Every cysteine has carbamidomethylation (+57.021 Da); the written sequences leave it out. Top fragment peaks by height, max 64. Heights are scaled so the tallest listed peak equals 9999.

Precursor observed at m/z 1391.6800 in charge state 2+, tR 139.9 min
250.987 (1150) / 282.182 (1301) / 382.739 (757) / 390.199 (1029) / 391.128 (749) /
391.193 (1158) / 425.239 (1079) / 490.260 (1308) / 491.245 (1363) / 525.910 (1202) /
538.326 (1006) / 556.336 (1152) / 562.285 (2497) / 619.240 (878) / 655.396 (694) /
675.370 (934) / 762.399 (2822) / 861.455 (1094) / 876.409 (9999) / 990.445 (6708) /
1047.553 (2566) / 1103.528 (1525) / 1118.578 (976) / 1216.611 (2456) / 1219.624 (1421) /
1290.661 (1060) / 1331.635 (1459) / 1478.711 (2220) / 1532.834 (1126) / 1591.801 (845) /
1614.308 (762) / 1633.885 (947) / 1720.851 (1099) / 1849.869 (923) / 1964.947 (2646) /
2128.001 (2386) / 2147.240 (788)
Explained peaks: 391.193 -> y3, 490.260 -> y4, 876.409 -> y8, 990.445 -> y9, 1103.528 -> y10, 1216.611 -> y11, 1331.635 -> y12, 1478.711 -> y13, 1591.801 -> y14, 1720.851 -> y15, 1849.869 -> y16, 2128.001 -> y18, 655.396 -> b6, 282.182 -> b3-H2O, 390.199 -> int. ELF
Leading candidate: VSLLEIYN[Deamidated]EELFDLLNPSSDVSER
Confidence: 80%
Close rivals: VSLLEIYNEELFDLLNPSSDVSER with an M+1 precursor, probability 10%
Deamidation and a 13C precursor both add about 1 Da.
Protein's organism: Homo sapiens
Measured neutral mass: 2781.345 Da

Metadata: Sampled organism(s): Homo sapiens. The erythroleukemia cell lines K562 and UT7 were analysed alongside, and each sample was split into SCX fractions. Sample conditions: material: cord blood-derived erythroid cells; fraction: SCX fraction 4; method: Q Exactive, label-free. Protease for the digest: trypsin. Fragmentation = HCD.